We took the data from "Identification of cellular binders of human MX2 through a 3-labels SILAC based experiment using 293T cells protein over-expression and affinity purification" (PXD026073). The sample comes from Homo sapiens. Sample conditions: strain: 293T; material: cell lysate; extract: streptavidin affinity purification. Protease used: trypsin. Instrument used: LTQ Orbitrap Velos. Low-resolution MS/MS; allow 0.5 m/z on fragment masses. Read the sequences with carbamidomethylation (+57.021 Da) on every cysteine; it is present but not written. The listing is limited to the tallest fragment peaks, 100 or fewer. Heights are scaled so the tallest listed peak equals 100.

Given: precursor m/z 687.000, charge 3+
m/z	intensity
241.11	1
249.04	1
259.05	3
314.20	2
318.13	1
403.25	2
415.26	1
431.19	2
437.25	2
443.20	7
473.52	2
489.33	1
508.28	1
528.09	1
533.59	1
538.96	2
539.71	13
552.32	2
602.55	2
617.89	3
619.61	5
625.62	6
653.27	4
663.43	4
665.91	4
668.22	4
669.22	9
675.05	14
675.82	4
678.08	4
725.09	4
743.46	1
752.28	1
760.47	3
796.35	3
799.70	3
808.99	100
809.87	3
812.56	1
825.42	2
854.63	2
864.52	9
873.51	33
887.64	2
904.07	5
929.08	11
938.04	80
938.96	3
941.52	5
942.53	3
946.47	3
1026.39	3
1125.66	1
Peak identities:
y5 653.27
y10 2+ 617.89
y11 2+ +D 675.05
y12 2+ +V 725.09
y13 2+ +A 760.47
y14 2+ +P 808.99
y14 3+ 539.71
y15 2+ +E 873.51
y16 2+ +E 938.04
y17 3+ +L 663.43
b3 +ALE 314.20
b4 +E 443.20
y15-H2O 2+ 864.52
y16-H2O 2+ 929.08
Peptide call: ALEEPAVDMLHTVTDM(+31.99)VR 85%
Modifications: dioxidation on M16
Backbone bonds with an ion: 9 of 17
Protein: Interferon-induced GTP-binding protein Mx1 (MX1, P20591)
Protein positions: 464-481
Taxon: Homo sapiens
Order not shown by the fragments: M9-V13, T14-R18